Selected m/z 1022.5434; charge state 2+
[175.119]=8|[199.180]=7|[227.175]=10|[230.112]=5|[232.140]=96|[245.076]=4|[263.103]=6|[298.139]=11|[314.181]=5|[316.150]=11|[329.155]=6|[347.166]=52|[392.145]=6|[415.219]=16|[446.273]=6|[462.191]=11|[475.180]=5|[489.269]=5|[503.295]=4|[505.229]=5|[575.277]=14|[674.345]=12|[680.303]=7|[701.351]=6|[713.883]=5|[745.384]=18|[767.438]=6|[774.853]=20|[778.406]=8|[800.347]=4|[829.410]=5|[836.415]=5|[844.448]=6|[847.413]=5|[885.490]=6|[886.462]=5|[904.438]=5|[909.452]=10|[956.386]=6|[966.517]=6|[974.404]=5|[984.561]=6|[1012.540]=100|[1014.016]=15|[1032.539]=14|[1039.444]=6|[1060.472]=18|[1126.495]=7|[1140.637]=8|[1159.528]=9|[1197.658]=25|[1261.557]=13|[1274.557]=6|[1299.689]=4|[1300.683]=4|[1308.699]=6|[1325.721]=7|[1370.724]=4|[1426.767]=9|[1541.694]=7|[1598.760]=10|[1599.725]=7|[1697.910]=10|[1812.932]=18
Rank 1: LLFDETQGKPAVAVIDN(deam)GR, 0.90
Modifications: deamidation on N17
Monoisotopic mass: 2043.0637 Da
Mass error: +4.2 ppm
Backbone bonds with an ion: 15 of 18
Source protein: Structural maintenance of chromosomes flexible hinge domain-containing protein 1 (SMCHD1, A6NHR9)
Position in protein: 169-187
Ion assignments:
- 175.119: y1
- 232.140: y2
- 347.166: y3
- 462.191: y4
- 575.277: y5
- 674.345: y6
- 745.384: y7
- 844.448: y8
- 1012.540: y10
- 1140.637: y11
- 1197.658: y12
- 1325.721: y13
- 1426.767: y14
- 713.883: y14^2
- 778.406: y15^2
- 909.452: y17^2
- 227.175: b2
- 489.269: b4
- 847.413: b7
- 904.438: b8
- 1032.539: b9
- 1299.689: b12
- 1370.724: b13
- 1697.910: b16
- 1812.932: b17
- 329.155: y3-H2O
- 1308.699: y13-NH3
- 701.351: b6-H2O
- 829.410: b7-H2O
- 199.180: a2
- 1014.016: p-NH3^2
- 230.112: TQ internal
- 245.076: DE internal
- 263.103: FD internal
- 314.181: QGK internal
- 392.145: FDE internal
- 505.229: LFDE internal
- 1300.683: b12 M+1

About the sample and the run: Species sampled: Homo sapiens. Experimental condition: strain: K562; treatment: none (nuclear proteome); extract: nuclear extract, FASP digest; method: label-free, SAX fractionation; fraction: SAX pH 8. Proteins were subjected to digestion with trypsin. Fragmentation was done with HCD.